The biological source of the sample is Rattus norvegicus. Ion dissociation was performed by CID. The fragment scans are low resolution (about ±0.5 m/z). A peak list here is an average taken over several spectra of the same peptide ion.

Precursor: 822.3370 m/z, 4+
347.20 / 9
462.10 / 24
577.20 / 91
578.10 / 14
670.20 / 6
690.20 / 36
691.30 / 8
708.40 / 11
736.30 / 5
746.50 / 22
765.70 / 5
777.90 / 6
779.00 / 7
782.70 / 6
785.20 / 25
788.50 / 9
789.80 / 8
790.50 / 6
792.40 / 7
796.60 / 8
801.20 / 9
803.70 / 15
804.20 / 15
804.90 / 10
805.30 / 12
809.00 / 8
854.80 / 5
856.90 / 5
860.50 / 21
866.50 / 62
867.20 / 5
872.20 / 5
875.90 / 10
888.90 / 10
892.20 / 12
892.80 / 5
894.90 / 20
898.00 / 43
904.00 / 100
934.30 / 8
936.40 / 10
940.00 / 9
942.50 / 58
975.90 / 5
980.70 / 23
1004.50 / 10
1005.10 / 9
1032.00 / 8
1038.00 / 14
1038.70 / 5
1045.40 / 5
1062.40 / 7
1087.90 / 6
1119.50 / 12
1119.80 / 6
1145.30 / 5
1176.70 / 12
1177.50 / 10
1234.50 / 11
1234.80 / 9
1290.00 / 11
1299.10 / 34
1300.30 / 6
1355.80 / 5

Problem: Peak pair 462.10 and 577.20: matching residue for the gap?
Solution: The interval measures 115.10 and matches aspartate (D), residue mass 115.03.

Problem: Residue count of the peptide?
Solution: 29 residues in total.

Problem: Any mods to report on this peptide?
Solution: The answer is no.

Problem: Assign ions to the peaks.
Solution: 347.20 y3, 462.10 y4, 577.20 y5, 690.20 y6, 934.30 y8, 854.80 y15(2+), 860.50 b8, 746.50 b13(2+), 789.80 b14(2+), 875.90 b16(2+), 1004.50 b18(2+), 708.40 b19(3+), 1119.50 b20(2+), 785.20 b21(3+), 1234.50 b22(2+), 1299.10 b23(2+), 866.50 b23(3+), 1355.80 b24(2+), 904.00 b24(3+), 942.50 b25(3+), 801.20 y7-H2O, 1290.00 b23-H2O(2+), 940.00 b17(2+) or y25(3+), 578.10 y5 M+1, 691.30 y6 M+1

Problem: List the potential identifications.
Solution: LKDLGHPVEEEDESGDQEDDDDELDDGDR
Confidence: confident

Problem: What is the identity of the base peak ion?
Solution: What appears at m/z 904.00 is b24(3+), namely the first 24 residues (LKDLGHPVEEEDESGDQEDDDDEL), charge 3+.